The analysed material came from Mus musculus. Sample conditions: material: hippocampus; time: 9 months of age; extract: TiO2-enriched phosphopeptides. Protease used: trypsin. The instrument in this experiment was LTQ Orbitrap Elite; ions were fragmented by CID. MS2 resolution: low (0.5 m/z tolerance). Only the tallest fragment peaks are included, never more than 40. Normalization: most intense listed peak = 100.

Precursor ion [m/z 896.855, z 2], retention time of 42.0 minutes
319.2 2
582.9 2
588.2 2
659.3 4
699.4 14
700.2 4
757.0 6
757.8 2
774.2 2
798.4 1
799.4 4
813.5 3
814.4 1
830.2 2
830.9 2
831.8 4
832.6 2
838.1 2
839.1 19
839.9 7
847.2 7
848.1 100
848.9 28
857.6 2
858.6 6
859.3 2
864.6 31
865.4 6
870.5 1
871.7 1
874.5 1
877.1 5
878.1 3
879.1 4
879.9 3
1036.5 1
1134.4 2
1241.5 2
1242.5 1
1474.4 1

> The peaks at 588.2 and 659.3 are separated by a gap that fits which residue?
Delta = 71.1; match: alanine (A) (residue mass 71.0).

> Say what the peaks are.
319.2 y3 +GDK | 588.2 y6 +GPD | 659.3 y7 +A | 1241.5 y12 | 699.4 y14^2 +GV | 757.0 y15^2 +D | 813.5 y16^2 +L | 864.6 b8-H2O | 1036.5 b10-H3PO4 | 848.1 p-H3PO4^2 | 1242.5 y12 isotope

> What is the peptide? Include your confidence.
S[Phospho]LDGVSENHDAGPDGDK
Probability correct: 99%
Next best: n/a